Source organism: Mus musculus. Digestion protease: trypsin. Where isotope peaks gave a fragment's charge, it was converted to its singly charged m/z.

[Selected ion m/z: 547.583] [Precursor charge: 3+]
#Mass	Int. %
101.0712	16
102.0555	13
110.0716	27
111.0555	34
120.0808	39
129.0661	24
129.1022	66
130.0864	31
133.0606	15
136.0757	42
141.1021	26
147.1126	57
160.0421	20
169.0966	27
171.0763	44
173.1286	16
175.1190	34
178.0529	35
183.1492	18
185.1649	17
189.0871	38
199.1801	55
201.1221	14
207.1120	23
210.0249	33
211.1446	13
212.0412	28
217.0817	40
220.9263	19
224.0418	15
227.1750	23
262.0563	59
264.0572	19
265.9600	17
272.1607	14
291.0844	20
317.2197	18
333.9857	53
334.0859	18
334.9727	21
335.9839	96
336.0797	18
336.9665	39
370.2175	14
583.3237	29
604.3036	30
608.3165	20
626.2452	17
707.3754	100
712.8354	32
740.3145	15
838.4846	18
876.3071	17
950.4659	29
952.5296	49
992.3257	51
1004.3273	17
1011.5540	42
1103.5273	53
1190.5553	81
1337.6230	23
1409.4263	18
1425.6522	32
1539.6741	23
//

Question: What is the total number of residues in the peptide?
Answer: 14 residues.

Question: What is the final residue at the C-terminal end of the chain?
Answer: Lysine [K].

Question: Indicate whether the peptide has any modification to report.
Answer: Yes. Present: trioxidation on C6.

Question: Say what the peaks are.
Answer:
ion	m/z
y1	147.1126
y3	317.2197
y5	583.3237
y6 2+	370.2175
y7	838.4846
y8	952.5296
y9	1103.5273
y10	1190.5553
y11	1337.6230
y12 2+	712.8354
y13	1539.6741
b2	217.0817
y1-H2O	129.1022
y1-NH3	130.0864
a2	189.0871
immonium E	102.0555
immonium H	110.0716
immonium F	120.0808

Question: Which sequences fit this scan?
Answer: TDSFSC(+47.98)NVRHEGLK (prob. 0.90)

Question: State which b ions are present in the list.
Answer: b2.

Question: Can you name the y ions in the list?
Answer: y1, y3, y5, y6, y7, y8, y9, y10, y11, y12 and y13.

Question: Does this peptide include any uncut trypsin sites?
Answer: No cut occurred after R9, so the count is 1.